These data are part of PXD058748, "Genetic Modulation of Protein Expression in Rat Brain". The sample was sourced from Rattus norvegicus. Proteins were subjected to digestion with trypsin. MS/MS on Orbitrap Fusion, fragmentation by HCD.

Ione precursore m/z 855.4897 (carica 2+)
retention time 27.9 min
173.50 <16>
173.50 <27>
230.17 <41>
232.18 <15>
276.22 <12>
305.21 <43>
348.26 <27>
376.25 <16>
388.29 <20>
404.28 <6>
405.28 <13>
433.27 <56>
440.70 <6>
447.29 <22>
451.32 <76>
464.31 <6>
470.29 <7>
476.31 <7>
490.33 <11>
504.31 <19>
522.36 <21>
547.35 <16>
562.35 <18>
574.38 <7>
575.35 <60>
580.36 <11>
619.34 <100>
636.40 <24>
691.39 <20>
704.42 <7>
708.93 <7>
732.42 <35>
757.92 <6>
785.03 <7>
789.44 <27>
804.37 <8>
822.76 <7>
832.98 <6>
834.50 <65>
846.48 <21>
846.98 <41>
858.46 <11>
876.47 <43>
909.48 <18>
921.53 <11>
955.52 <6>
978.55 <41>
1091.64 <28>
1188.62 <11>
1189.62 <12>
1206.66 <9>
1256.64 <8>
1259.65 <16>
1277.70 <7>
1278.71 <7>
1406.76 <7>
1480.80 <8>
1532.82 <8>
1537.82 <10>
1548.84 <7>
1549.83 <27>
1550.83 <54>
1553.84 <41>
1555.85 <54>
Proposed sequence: [TMTpro]-QADIGSPTNAK[TMTpro]
Confidence in the match: confident, 99%
Mods: a TMTpro tag on the N-terminus and a TMTpro tag on K11
Chemical formula: C61[13C]14H126N16[15N]4O24
Mass error: +2.5 ppm
Intensity explained: 54%
Bonds covered: 9 of 10
Measured neutral mass: 1708.965 Da
Order taken from the database: P7-T8
Interpreted peaks:
305.21 → cleaved tag
405.28 → a1
433.27 → b1
451.32 → y1
476.31 → a2
504.31 → b2
522.36 → y2
619.34 → b3
636.40 → y3
704.42 → a4
732.42 → b4
789.44 → b5
834.50 → y5
846.48 → prec-18(2+)
846.98 → prec-17(2+)
858.46 → b6-18
876.47 → b6
921.53 → y6
955.52 → b7-18
978.55 → y7
1091.64 → y8
1188.62 → b9
1189.62 → b9 iso1
1206.66 → y9
1259.65 → b10
1277.70 → y10
1278.71 → y10 iso1